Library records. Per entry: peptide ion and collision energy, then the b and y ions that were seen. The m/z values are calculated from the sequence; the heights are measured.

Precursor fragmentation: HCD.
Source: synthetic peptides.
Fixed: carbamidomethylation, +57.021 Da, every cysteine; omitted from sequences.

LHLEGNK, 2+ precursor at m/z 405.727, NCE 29
147.113 -> 17 "y(1)"
251.150 -> 68 "b(2)"
261.156 -> 4 "y(2)"
318.177 -> 15 "y(3)"
349.185 -> 100 "y(6)^2"
364.234 -> 8 "b(3)"
447.220 -> 14 "y(4)"
493.277 -> 2 "b(4)"
560.304 -> 62 "y(5)"
664.341 -> 4 "b(6)"
697.363 -> 9 "y(6)"

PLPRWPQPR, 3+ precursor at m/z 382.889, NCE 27
175.119 -> 1 "y(1)"
211.144 -> 4 "b(2)"
232.653 -> 1 "b(4)^2"
249.145 -> 1 "y(4)^2"
272.172 -> 1 "y(2)"
325.692 -> 1 "b(5)^2"
400.230 -> 1 "y(3)"
420.235 -> 1 "y(6)^2"
438.248 -> 1 "b(7)^2"
464.298 -> 1 "b(4)"
468.762 -> 100 "y(7)^2"
497.283 -> 3 "y(4)"
525.304 -> 15 "y(8)^2"
650.377 -> 1 "b(5)"
683.362 -> 3 "y(5)"
875.489 -> 1 "b(7)"

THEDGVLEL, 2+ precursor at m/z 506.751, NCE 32
132.102 -> 64 "y(1)"
239.114 -> 23 "b(2)"
261.145 -> 7 "y(2)"
320.140 -> 1 "b(6)^2"
368.156 -> 14 "b(3)"
374.229 -> 2 "y(3)"
376.682 -> 1 "b(7)^2"
483.183 -> 9 "b(4)"
540.205 -> 25 "b(5)"
639.273 -> 100 "b(6)"
752.357 -> 38 "b(7)"
881.400 -> 12 "b(8)"